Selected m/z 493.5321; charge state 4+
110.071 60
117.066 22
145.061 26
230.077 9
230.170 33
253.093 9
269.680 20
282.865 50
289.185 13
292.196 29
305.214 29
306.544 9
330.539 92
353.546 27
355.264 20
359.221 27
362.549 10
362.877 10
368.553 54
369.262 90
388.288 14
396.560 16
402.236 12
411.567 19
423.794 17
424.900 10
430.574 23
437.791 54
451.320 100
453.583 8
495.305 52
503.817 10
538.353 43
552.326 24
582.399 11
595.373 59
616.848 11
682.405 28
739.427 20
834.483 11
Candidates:
* (+304.21)-K(+304.21)HDNEGSGSK(+304.21) | very strong, 99%
Modified residues: a TMTpro tag on the N-terminus, a TMTpro tag on K1 and a TMTpro tag on K10
Molecular formula: C65[13C]21H142N18[15N]6O27
Monoisotopic mass: 1970.1003 Da
Precursor mass error: -0.5 ppm
Explained intensity: 75%
Protein match: X-ray repair cross-complementing protein 6 (XRCC6, P12956)
Precursor neutral mass: 1970.099 Da
Stretches of unproven order: none
Fragment assignments: 451.320 y1, 330.539 b3+++, 369.262 b1++, 110.071 imm. H, 595.373 y3, 437.791 b2++, 368.553 b4+++, 495.305 b3++, 538.353 y2, 292.196 b2+++, 305.214 intact tag, 682.405 y4, 145.061 internal-GS, 552.326 b4++, 430.574 b6+++, 117.066 internal-GS-CO, 269.680 y2++, 739.427 y5, 411.567 b5+++, 289.185 y3-H2O++, 616.848 b5++, 253.093 internal-HD, 230.077 internal-DN

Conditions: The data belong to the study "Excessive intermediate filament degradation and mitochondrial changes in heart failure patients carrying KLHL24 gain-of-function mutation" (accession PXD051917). The material is from Homo sapiens. The protease used was trypsin. Acquisition: HCD on Orbitrap Exploris 480.